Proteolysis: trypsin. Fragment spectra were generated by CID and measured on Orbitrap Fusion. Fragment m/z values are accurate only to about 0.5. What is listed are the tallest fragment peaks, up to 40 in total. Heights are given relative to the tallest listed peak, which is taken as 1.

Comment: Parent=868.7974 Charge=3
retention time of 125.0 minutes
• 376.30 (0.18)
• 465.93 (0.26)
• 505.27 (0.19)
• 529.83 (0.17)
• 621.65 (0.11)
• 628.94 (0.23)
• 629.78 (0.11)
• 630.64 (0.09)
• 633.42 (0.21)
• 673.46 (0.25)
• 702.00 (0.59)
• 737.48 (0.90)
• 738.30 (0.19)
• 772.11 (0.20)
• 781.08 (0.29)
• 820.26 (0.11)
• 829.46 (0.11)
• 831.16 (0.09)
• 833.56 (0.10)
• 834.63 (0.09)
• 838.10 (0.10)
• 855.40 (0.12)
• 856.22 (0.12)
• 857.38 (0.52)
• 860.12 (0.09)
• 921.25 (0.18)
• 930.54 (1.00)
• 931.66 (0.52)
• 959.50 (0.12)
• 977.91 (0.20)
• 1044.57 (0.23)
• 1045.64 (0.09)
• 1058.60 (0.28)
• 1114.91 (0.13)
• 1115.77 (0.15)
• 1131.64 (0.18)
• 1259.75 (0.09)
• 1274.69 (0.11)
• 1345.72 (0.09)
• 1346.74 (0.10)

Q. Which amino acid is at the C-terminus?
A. Lysine, K.

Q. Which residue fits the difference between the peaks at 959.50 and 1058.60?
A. Between the peaks lies a gap of 99.10, matching valine (V), for which the residue mass is 99.07.

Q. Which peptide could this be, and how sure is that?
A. [TMT6plex]-IEASLSEVSEAGASNPSLQEK[TMT6plex]
Confidence in the match: high, 99%
Next best: nothing close

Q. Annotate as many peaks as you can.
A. 376.30 y1 | 465.93 y6++ | 505.27 y2 | 529.83 b8++ | 628.94 b10-H2O++ | 633.42 y3 | 673.46 b11++ | 702.00 b12++ | 737.48 b13++ | 772.11 b14-H2O++ | 781.08 b14++ | 833.56 y5 | 838.10 b15++ | 930.54 y6 | 959.50 b7 | 1044.57 y7 | 1045.64 y7 13C | 1058.60 b8 | 1114.91 b20++ | 1131.64 y8 | 1259.75 y10 | 1274.69 b10 | 1345.72 b11